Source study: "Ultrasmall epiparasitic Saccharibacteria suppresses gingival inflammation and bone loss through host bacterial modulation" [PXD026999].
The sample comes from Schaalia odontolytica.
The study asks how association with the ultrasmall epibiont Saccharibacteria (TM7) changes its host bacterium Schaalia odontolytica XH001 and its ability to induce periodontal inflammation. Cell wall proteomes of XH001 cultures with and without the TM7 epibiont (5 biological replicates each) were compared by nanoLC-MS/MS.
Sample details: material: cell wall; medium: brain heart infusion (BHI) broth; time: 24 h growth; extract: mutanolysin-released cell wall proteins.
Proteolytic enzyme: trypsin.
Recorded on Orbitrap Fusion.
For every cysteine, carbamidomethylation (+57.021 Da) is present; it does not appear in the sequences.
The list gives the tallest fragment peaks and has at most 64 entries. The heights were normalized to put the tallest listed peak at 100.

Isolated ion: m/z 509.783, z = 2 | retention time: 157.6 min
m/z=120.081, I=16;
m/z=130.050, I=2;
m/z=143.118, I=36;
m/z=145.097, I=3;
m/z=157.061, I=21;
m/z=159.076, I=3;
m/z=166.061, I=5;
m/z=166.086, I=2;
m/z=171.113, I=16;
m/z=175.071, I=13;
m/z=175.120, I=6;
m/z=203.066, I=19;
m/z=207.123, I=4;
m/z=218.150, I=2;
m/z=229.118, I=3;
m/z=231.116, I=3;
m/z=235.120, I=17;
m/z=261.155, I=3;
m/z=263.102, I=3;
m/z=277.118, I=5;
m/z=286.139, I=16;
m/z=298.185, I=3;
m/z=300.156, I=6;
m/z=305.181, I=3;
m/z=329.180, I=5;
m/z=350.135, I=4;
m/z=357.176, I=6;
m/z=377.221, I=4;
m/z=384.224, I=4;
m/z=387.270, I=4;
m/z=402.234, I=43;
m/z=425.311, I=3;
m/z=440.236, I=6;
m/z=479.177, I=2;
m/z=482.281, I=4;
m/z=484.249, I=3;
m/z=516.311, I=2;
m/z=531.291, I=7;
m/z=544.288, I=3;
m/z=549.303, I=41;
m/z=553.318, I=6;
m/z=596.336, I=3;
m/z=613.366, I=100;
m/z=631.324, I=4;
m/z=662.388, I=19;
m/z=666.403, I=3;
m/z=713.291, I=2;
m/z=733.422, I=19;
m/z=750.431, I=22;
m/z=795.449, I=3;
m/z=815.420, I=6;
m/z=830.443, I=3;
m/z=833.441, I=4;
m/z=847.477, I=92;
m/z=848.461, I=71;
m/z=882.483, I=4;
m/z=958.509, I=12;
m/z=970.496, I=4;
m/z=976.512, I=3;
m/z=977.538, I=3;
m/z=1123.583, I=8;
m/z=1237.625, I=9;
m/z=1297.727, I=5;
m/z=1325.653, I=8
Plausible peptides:
#1 GLDAIFPSAK (99%)
Mods: none
Theoretical neutral mass: 1017.5495 Da
Bond coverage: 7 of 9
Precursor neutral mass: 1017.551 Da
Peptide ends: one end was not made by the enzyme
What each peak is:
m/z=120.081, I=16 = imm(F);
m/z=130.050, I=2 = ?;
m/z=143.118, I=36 = a2+;
m/z=145.097, I=3 = ?;
m/z=157.061, I=21 = ?;
m/z=159.076, I=3 = ?;
m/z=166.061, I=5 = ?;
m/z=166.086, I=2 = ?;
m/z=171.113, I=16 = b2+;
m/z=175.071, I=13 = ?;
m/z=175.120, I=6 = ?;
m/z=203.066, I=19 = ?;
m/z=207.123, I=4 = ?;
m/z=218.150, I=2 = y2+;
m/z=229.118, I=3 = ?;
m/z=231.116, I=3 = ?;
m/z=235.120, I=17 = ?;
m/z=261.155, I=3 = ?;
m/z=263.102, I=3 = ?;
m/z=277.118, I=5 = ?;
m/z=286.139, I=16 = b3+;
m/z=298.185, I=3 = ?;
m/z=300.156, I=6 = internal LDA;
m/z=305.181, I=3 = y3+;
m/z=329.180, I=5 = a4+;
m/z=350.135, I=4 = ?;
m/z=357.176, I=6 = b4+;
m/z=377.221, I=4 = ?;
m/z=384.224, I=4 = y4-H2O+;
m/z=387.270, I=4 = ?;
m/z=402.234, I=43 = y4+;
m/z=425.311, I=3 = ?;
m/z=440.236, I=6 = ?;
m/z=479.177, I=2 = ?;
m/z=482.281, I=4 = ?;
m/z=484.249, I=3 = ?;
m/z=516.311, I=2 = ?;
m/z=531.291, I=7 = y5-H2O+;
m/z=544.288, I=3 = ?;
m/z=549.303, I=41 = y5+;
m/z=553.318, I=6 = ?;
m/z=596.336, I=3 = ?;
m/z=613.366, I=100 = ?;
m/z=631.324, I=4 = ?;
m/z=662.388, I=19 = y6+;
m/z=666.403, I=3 = ?;
m/z=713.291, I=2 = ?;
m/z=733.422, I=19 = y7+;
m/z=750.431, I=22 = ?;
m/z=795.449, I=3 = ?;
m/z=815.420, I=6 = ?;
m/z=830.443, I=3 = y8-H2O+;
m/z=833.441, I=4 = ?;
m/z=847.477, I=92 = ?;
m/z=848.461, I=71 = ?;
m/z=882.483, I=4 = ?;
m/z=958.509, I=12 = ?;
m/z=970.496, I=4 = ?;
m/z=976.512, I=3 = ?;
m/z=977.538, I=3 = ?;
m/z=1123.583, I=8 = ?;
m/z=1237.625, I=9 = ?;
m/z=1297.727, I=5 = ?;
m/z=1325.653, I=8 = ?